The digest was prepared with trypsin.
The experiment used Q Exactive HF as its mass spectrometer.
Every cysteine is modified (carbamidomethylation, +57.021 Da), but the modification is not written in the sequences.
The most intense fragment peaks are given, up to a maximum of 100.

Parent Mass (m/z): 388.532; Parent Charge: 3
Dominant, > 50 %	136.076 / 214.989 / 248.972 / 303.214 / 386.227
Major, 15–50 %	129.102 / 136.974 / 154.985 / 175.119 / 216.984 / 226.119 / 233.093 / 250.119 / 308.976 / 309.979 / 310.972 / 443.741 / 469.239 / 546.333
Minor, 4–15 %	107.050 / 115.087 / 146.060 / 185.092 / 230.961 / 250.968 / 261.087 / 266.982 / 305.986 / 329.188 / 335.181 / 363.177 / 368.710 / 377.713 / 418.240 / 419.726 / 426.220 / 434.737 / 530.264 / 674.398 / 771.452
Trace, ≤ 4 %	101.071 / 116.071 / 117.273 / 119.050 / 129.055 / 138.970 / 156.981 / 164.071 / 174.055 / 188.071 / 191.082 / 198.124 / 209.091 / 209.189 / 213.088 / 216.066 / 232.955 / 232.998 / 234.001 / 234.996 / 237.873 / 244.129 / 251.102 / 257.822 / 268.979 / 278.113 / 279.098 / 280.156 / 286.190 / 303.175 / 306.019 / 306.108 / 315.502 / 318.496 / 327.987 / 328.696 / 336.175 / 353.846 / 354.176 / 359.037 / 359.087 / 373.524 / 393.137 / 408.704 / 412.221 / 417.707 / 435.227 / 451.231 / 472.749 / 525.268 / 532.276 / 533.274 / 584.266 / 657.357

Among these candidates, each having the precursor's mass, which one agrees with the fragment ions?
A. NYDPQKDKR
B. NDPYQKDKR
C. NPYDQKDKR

A; NYDPQKDKR.

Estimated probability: 99%
Assignments: imm Q (101.07), imm Y (136.08), y1 (175.12), DP-CO internal (185.09), PQ-CO internal (198.12), DP internal (213.09), PQ internal (226.12), KD internal (244.13), a2 (250.12), YD-CO internal (251.10), y6+++ (257.82), b2-NH3 (261.09), b2 (278.11), YD internal (279.10), y2-NH3 (286.19), y2 (303.21), y5-H2O++ (328.70), y5-NH3++ (329.19), y6-NH3++ (377.71), y6++ (386.23), b3 (393.14), y3 (418.24), y7-H2O++ (434.74), y7-NH3++ (435.23), y7++ (443.74), DPQK internal (469.24), y8++ (525.27), y4 (546.33), y5 (674.40), y6 (771.45)